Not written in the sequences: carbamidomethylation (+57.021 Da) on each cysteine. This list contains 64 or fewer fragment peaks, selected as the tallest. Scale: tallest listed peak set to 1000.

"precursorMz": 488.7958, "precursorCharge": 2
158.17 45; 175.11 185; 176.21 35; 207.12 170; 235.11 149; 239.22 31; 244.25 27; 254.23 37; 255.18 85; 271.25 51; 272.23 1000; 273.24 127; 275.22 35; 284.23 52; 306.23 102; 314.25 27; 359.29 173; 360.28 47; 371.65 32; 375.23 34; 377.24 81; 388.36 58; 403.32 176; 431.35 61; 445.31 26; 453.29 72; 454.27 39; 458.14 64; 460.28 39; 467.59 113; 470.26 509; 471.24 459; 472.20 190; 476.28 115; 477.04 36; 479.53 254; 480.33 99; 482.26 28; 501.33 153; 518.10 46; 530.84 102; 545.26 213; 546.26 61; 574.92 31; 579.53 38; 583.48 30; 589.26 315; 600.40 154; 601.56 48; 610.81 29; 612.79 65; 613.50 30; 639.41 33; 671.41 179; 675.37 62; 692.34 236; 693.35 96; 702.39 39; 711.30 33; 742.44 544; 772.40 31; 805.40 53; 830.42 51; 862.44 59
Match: SFAAVLLQK 99%
PTMs: none | Elemental formula: C46H77N11O12 | Monoisotopic mass: 975.5753 Da | Precursor mass error: +1.8 ppm | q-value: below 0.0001 | Residues whose order the peaks leave open: none
Peaks accounted for: a2 at 207.12; b2 at 235.11; y2 at 275.22; b3 at 306.23; b4 at 377.24; y3 at 388.36; y8++ at 445.31; b5-H2O at 458.14; b5 at 476.28; y4 at 501.33; b6 at 589.26; y5 at 600.40; y5 13C at 601.56; y6 at 671.41; b7 at 702.39; y7 at 742.44; b8 at 830.42

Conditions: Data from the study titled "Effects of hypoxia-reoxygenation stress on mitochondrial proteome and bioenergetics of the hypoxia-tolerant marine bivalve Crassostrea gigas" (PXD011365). The sample derives from Magallana gigas. Experimental condition: material: gill mitochondria; extract: phosphoprotein-enriched mitochondrial proteins. Protein cleavage by trypsin. MS2 resolution: low (0.5 m/z tolerance).